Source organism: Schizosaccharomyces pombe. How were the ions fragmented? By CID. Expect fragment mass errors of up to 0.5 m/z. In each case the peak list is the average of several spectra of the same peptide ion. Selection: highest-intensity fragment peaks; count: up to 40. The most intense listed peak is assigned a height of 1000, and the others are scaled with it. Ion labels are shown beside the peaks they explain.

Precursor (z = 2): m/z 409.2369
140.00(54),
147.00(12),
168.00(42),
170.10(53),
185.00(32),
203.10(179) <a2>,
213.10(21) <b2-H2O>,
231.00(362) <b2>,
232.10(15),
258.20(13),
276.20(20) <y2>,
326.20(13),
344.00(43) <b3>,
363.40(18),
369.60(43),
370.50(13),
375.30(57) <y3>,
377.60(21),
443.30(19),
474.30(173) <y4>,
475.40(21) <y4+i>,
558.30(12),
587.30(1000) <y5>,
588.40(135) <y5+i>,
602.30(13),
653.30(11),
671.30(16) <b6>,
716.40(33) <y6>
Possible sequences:
* TEIVVEK (high)
Modified residues: none
Elemental formula: C36H64N8O13
Calculated monoisotopic mass: 816.4593 Da
Intensity explained: 84%
Bonds covered: 6 of 6
Protein: Cofilin (cof1, P78929)
Species: Schizosaccharomyces pombe